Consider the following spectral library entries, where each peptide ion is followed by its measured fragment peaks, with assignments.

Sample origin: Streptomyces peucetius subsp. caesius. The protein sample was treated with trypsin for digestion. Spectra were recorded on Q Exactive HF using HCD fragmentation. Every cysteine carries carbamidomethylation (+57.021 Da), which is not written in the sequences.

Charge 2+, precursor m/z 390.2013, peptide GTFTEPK
{56.05, 0.05}
{69.05, 0.09}
{70.07, 0.20} Imm-P
{72.08, 0.15}
{74.06, 0.27} Imm-T
{76.17, 0.05}
{84.08, 0.19} Imm-K-NH3
{86.06, 0.32}
{86.10, 0.10}
{96.04, 0.07}
{101.07, 0.04}
{102.06, 0.05} Imm-E
{110.07, 0.08}
{113.07, 0.34}
{120.08, 0.96} Imm-F
{129.10, 0.30} y1-H2O
{130.09, 0.05} y1-NH3
{131.08, 0.52} a2
{136.08, 0.05}
{141.07, 0.07} b2-H2O
{143.12, 0.09}
{147.11, 0.20} y1
{149.02, 0.08}
{159.08, 0.30} b2
{175.12, 0.09}
{221.13, 0.12}
{224.24, 0.15}
{226.15, 0.20} y2-H2O
{231.11, 0.08}
{244.17, 1.00} y2
{260.14, 0.06}
{288.13, 0.06} b3-H2O
{301.50, 0.08}
{311.16, 0.07} y5^2
{325.66, 0.05}
{341.66, 0.07}
{355.20, 0.24} y3-H2O
{474.26, 0.24} y4
{621.32, 0.17} y5
{694.69, 0.05}
Confidence in the match: very likely